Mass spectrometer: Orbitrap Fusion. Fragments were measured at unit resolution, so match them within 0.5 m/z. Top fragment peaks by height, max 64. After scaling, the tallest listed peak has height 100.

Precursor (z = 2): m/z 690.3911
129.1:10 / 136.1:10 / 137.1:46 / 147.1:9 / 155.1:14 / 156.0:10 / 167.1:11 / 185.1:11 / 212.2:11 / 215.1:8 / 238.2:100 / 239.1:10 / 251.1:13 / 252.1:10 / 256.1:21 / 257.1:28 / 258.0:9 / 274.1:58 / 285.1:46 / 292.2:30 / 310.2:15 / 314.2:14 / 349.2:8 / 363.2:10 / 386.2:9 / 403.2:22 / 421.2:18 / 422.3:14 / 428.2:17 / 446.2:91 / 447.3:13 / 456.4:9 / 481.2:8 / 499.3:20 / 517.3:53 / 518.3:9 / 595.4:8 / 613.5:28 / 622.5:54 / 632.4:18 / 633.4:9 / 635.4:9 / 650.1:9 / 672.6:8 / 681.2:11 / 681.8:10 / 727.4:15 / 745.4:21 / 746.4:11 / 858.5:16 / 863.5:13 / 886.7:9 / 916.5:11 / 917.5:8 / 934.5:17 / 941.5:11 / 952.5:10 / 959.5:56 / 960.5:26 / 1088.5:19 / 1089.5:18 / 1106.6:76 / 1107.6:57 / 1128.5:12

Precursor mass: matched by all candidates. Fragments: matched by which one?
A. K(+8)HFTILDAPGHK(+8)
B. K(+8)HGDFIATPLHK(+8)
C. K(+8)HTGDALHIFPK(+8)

Option: A; peptide: K(+8)HFTILDAPGHK(+8). In terms of matched b and y ions, the counts are 18 for A, 9 for B and 7 for C.

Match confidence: secure, 99%
Fragment matches:
m/z 446.2: y4
m/z 1106.6: y10
m/z 274.1: b2
m/z 1107.6: y10 13C
m/z 959.5: y9
m/z 622.5: y11^2+
m/z 517.3: y5
m/z 137.1: y1-H2O
m/z 292.2: y2
m/z 257.1: b2-NH3
m/z 960.5: y9 13C
m/z 403.2: b3-H2O
m/z 256.1: b2-H2O
m/z 745.4: y7
m/z 499.3: y5-H2O
m/z 1088.5: b10
m/z 632.4: y6
m/z 421.2: b3
m/z 428.2: y4-H2O
m/z 934.5: b8
m/z 858.5: y8
m/z 727.4: y7-H2O
m/z 155.1: y1
m/z 863.5: b7
m/z 447.3: y4 13C
m/z 746.4: y7 13C
m/z 916.5: b8-H2O
m/z 941.5: y9-H2O
m/z 635.4: b5
m/z 633.4: y6 13C
m/z 518.3: y5 13C
m/z 349.2: y3